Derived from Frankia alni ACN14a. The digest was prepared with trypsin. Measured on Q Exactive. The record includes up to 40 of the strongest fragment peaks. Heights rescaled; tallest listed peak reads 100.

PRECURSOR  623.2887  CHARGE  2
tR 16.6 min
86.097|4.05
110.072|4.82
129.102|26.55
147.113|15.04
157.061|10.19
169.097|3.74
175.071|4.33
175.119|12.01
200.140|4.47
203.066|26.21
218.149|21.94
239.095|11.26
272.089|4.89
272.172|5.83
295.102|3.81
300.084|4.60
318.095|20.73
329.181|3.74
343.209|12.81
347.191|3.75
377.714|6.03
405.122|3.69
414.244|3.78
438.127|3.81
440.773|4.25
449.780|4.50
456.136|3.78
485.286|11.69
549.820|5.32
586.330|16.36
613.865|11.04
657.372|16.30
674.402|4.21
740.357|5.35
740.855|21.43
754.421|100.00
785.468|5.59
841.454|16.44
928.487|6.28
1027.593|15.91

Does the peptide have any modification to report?
The answer is no.

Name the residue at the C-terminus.
Arginine (R).

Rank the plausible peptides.
SDDSSPATAAAPR
Estimated confidence: high

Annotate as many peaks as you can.
169.097 internal-PA, 175.071 a2, 175.119 y1, 203.066 b2, 272.172 y2, 300.084 b3-18, 318.095 b3, 343.209 y3, 377.714 y8^2, 405.122 b4, 414.244 y4, 485.286 y5, 586.330 y6, 657.372 y7, 754.421 y8, 841.454 y9, 928.487 y10